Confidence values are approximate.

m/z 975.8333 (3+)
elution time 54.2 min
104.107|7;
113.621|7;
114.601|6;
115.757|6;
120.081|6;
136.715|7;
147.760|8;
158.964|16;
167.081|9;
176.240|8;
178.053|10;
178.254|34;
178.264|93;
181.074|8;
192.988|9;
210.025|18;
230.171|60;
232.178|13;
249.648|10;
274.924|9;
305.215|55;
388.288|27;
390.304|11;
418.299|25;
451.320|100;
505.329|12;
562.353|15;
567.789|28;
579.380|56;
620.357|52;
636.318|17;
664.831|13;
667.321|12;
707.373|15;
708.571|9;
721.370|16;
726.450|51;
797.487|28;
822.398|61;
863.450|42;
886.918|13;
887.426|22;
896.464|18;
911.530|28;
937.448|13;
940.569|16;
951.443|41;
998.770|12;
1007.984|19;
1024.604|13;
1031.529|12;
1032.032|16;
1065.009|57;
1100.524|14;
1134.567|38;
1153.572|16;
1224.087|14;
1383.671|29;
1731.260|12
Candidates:
1. (+304.21)-LSDQDRDHGLSDEELNAFQK(+304.21) (99%)
Modifications: a TMTpro tag on the N-terminus and a TMTpro tag on K20 | Molecular formula: C112[13C]14H199N31[15N]4O44 | Calculated monoisotopic mass: 2924.4761 Da | Bonds covered: 16 of 19 | Source protein: Mitochondrial Rho GTPase 2 (Rhot2, Q8JZN7) | Protein's organism: Mus musculus | Residues the ladder does not order: Q4-D5, R6-D7, S11-D12
Marked peaks:
104.107|7 = none;
113.621|7 = none;
114.601|6 = none;
115.757|6 = none;
120.081|6 = F immonium;
136.715|7 = none;
147.760|8 = none;
158.964|16 = none;
167.081|9 = none;
176.240|8 = none;
178.053|10 = none;
178.254|34 = none;
178.264|93 = none;
181.074|8 = none;
192.988|9 = none;
210.025|18 = none;
230.171|60 = none;
232.178|13 = none;
249.648|10 = none;
274.924|9 = none;
305.215|55 = whole tag;
388.288|27 = none;
390.304|11 = a1;
418.299|25 = b1;
451.320|100 = y1;
505.329|12 = b2;
562.353|15 = y2-17;
567.789|28 = b7(2+);
579.380|56 = y2;
620.357|52 = b3;
636.318|17 = b8(2+);
664.831|13 = b9(2+);
667.321|12 = none;
707.373|15 = none;
708.571|9 = none;
721.370|16 = b10(2+);
726.450|51 = y3;
797.487|28 = y4;
822.398|61 = b12(2+);
863.450|42 = b5;
886.918|13 = b13(2+);
887.426|22 = b13(2+) M+1;
896.464|18 = y13(2+);
911.530|28 = y5;
937.448|13 = none;
940.569|16 = none;
951.443|41 = b14(2+);
998.770|12 = none;
1007.984|19 = b15(2+);
1024.604|13 = y6;
1031.529|12 = none;
1032.032|16 = y15(2+);
1065.009|57 = b16(2+);
1100.524|14 = b17(2+);
1134.567|38 = b7;
1153.572|16 = y17(2+);
1224.087|14 = none;
1383.671|29 = none;
1731.260|12 = none

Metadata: The sample was obtained from Mus musculus. Conditions of this sample: material: heart. The protease used was trypsin. Fragmentation: HCD; instrument: Orbitrap Fusion Lumos.